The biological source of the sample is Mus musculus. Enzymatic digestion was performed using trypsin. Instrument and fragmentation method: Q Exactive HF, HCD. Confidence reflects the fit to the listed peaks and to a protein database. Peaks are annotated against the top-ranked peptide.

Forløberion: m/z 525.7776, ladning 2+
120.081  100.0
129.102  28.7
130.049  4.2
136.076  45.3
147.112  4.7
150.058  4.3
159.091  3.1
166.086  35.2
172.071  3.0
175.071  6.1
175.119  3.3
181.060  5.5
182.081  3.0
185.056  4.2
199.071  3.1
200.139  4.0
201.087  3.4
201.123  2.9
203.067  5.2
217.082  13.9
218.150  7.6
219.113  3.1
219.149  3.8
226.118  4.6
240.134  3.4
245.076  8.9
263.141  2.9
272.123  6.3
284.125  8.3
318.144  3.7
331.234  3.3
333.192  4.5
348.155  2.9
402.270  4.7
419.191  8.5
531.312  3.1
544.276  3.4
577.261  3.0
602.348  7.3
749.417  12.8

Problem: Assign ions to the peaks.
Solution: 147.112 (y1), 218.150 (y2), 331.234 (y3), 402.270 (y4), 531.312 (y5), 602.348 (y6), 749.417 (y7), 203.067 (b2), 129.102 (y1-H2O), 200.139 (y2-H2O), 201.123 (y2-NH3), 185.056 (b2-H2O), 284.125 (b3-H2O), 175.071 (a2), 201.087 (int AE), 219.113 (int FA), 272.123 (int AEA), 348.155 (int FAE), 419.191 (int FAEA), 120.081 (imm F)

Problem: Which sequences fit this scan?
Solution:
  DSVFAEAIAK: very high

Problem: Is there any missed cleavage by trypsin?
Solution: None were missed.

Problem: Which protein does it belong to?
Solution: Peroxisomal bifunctional enzyme (Ehhadh, Q9DBM2), residues 208 to 217.

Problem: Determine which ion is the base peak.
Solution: m/z: 120.081 | Ion: imm F | Description: the immonium ion of phenylalanine